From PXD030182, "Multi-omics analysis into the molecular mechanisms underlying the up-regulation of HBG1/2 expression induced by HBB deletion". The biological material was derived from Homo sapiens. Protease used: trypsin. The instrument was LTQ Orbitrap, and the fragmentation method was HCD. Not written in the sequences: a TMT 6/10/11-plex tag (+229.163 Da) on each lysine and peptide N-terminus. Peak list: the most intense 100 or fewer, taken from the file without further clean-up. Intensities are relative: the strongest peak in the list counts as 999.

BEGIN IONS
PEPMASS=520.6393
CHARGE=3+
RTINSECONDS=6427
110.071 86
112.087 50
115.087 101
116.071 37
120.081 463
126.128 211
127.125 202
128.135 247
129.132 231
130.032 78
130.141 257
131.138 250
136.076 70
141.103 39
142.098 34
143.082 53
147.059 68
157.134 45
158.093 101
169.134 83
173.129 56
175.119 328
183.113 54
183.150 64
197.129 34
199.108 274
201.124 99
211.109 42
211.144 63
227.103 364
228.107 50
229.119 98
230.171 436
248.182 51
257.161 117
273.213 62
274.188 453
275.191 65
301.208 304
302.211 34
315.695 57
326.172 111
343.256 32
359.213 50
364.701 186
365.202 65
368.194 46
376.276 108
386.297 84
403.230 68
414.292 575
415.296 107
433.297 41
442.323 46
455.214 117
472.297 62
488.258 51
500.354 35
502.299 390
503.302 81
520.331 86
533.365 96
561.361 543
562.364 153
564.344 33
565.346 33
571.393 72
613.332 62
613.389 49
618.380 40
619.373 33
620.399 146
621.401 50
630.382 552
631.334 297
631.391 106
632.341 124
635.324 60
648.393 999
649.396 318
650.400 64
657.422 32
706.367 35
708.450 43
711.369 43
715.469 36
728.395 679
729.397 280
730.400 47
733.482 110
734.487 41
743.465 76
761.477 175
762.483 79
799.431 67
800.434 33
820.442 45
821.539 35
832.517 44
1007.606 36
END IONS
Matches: {"ALFSLAPEVEVR": "99%"}
Modified residues: only the fixed ones
Elemental formula: C69[13C]4H119N16[15N]O20
Precursor error: +2.5 ppm
Explained intensity: 82%
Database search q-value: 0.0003
Organism: Homo sapiens
Neutral mass: 1558.896 Da
Residues the ladder does not order: P7-E8
Ion assignments: imm R-NH3 (112.087), imm F (120.081), tag reporter (126.128), tag reporter (127.125), tag reporter (128.135), tag reporter (129.132), tag reporter (130.141), tag reporter (131.138), y1-NH3 (158.093), int SL-CO (173.129), y1 (175.119), int SL-H2O (183.113), int PE-CO (199.108), int SL (201.124), int EV-H2O (211.109), int PE (227.103), int PE iso1 (228.107), int EV (229.119), cleaved tag (230.171), y2-NH3 (257.161), a1 (273.213), y2 (274.188), y2 iso1 (275.191), b1 (301.208), b1 iso1 (302.211), int PEV (326.172), y6^2+ (364.701), y6^2+ iso1 (365.202), a2 (386.297), y3 (403.230), b2 (414.292), b2 iso1 (415.296), int PEVE (455.214), y4 (502.299), y4 iso1 (503.302), a3 (533.365), b3 (561.361), b3 iso1 (562.364), y5-H2O (613.332), a4 (620.399), a4 iso1 (621.401), b4-H2O (630.382), b4-H2O iso1 (631.391), b4 (648.393), b4 iso1 (649.396), b4 iso2 (650.400), y6-NH3 (711.369), y6 (728.395), y6 iso1 (729.397), y6 iso2 (730.400), a5 (733.482), a5 iso1 (734.487), b5-H2O (743.465), b5 (761.477), b5 iso1 (762.483), y7 (799.431), y7 iso1 (800.434), b6 (832.517)